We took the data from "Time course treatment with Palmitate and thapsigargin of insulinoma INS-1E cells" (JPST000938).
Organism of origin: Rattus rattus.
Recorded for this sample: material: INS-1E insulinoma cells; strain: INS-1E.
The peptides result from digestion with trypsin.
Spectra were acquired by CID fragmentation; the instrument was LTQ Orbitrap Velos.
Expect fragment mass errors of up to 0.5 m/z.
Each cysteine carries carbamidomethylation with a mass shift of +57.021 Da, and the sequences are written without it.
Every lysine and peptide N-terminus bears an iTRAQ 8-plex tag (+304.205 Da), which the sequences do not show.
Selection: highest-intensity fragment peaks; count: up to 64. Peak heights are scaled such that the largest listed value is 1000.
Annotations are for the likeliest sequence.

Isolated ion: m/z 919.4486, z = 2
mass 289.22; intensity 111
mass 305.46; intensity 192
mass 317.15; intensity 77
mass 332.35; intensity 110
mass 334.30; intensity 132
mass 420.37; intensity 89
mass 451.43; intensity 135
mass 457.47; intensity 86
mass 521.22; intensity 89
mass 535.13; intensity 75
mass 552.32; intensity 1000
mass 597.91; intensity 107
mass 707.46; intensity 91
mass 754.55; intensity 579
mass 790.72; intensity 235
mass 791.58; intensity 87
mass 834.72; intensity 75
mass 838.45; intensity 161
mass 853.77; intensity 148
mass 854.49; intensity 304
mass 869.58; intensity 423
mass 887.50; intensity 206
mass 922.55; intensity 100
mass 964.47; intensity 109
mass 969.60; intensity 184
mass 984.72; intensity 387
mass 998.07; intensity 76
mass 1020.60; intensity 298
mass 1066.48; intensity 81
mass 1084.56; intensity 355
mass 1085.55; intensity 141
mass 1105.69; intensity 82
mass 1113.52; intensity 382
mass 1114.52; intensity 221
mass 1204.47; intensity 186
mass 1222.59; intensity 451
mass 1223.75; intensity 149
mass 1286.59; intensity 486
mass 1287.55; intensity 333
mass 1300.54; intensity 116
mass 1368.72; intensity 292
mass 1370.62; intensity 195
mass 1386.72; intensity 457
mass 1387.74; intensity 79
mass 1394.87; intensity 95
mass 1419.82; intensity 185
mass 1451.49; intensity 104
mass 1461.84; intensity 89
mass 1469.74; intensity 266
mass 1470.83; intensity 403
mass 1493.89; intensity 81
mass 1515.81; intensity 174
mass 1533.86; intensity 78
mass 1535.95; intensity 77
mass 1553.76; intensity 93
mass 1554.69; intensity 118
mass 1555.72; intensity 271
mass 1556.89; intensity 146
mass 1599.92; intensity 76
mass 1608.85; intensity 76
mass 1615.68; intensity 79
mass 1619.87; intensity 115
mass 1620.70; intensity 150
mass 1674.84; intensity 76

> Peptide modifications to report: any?
Yes, the following: oxidation on M1.

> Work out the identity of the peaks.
{"y2": 552.32, "y4": 754.55, "b9": 1286.59, "y10": 1386.72, "y5": 869.58, "y6": 984.72, "y7": 1113.52, "b7": 1084.56, "b9 iso1": 1287.55, "b5": 854.49, "y10-H2O": 1368.72, "y7 iso1": 1114.52, "b6": 969.60, "b7 iso1": 1085.55, "y1": 451.43, "b4-H2O": 707.46, "b2-H2O": 521.22, "b7-H2O": 1066.48}

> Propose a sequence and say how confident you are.
M(+15.99)SSVEDDSDTK
Probability correct: 99%

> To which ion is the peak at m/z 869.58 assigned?
The ion at m/z 869.58 is y5, corresponding to the last 5 residues (DSDTK), charge 1+.

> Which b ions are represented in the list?
b5, b6, b7 and b9.

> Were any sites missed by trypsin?
Missed cleavages: none.

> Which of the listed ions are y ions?
y1, y2, y4, y5, y6, y7 and y10.